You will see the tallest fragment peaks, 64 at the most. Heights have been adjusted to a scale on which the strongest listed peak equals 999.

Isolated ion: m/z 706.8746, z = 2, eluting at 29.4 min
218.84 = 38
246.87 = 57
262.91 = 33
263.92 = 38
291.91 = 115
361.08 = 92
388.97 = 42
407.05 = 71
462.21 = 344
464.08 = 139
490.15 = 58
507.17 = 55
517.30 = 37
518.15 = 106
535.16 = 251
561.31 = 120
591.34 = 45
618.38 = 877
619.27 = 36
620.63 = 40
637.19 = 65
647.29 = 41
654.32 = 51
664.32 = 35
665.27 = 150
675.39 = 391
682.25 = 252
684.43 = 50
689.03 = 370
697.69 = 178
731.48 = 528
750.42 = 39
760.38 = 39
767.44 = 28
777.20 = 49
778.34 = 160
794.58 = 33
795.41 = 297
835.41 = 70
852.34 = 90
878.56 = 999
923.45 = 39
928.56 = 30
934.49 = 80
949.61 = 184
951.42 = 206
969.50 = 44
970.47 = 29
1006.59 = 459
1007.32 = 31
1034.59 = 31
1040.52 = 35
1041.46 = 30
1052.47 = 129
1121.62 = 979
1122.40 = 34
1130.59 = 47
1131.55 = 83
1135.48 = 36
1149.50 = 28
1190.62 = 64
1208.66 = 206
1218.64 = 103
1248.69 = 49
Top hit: (+57.02)-FSDGAFLGVTTLK - 65%
Fragment ions:
218.84 = 38 = n/a
246.87 = 57 = n/a
262.91 = 33 = n/a
263.92 = 38 = n/a
291.91 = 115 = b2
361.08 = 92 = y3
388.97 = 42 = n/a
407.05 = 71 = b3
462.21 = 344 = y4
464.08 = 139 = b4
490.15 = 58 = n/a
507.17 = 55 = a5
517.30 = 37 = b5-H2O
518.15 = 106 = b5-NH3
535.16 = 251 = b5
561.31 = 120 = y5
591.34 = 45 = n/a
618.38 = 877 = y6
619.27 = 36 = y6 13C
620.63 = 40 = n/a
637.19 = 65 = n/a
647.29 = 41 = n/a
654.32 = 51 = a6
664.32 = 35 = b6-H2O
665.27 = 150 = b6-NH3
675.39 = 391 = n/a
682.25 = 252 = b6
684.43 = 50 = n/a
689.03 = 370 = n/a
697.69 = 178 = prec-H2O^2+
731.48 = 528 = y7
750.42 = 39 = n/a
760.38 = 39 = n/a
767.44 = 28 = n/a
777.20 = 49 = n/a
778.34 = 160 = b7-NH3
794.58 = 33 = n/a
795.41 = 297 = b7
835.41 = 70 = n/a
852.34 = 90 = b8
878.56 = 999 = y8
923.45 = 39 = a9
928.56 = 30 = n/a
934.49 = 80 = n/a
949.61 = 184 = y9
951.42 = 206 = b9
969.50 = 44 = n/a
970.47 = 29 = n/a
1006.59 = 459 = y10
1007.32 = 31 = n/a
1034.59 = 31 = b10-H2O
1040.52 = 35 = n/a
1041.46 = 30 = n/a
1052.47 = 129 = b10
1121.62 = 979 = y11
1122.40 = 34 = n/a
1130.59 = 47 = n/a
1131.55 = 83 = n/a
1135.48 = 36 = b11-H2O
1149.50 = 28 = n/a
1190.62 = 64 = y12-H2O
1208.66 = 206 = y12
1218.64 = 103 = n/a
1248.69 = 49 = b12-H2O

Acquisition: Species: Homo sapiens. Recorded for this sample: clinical group: normal disc. Digestion enzyme: trypsin. Spectra from LTQ Orbitrap Velos, fragmentation method CID. Low-resolution MS/MS; allow 0.5 m/z on fragment masses.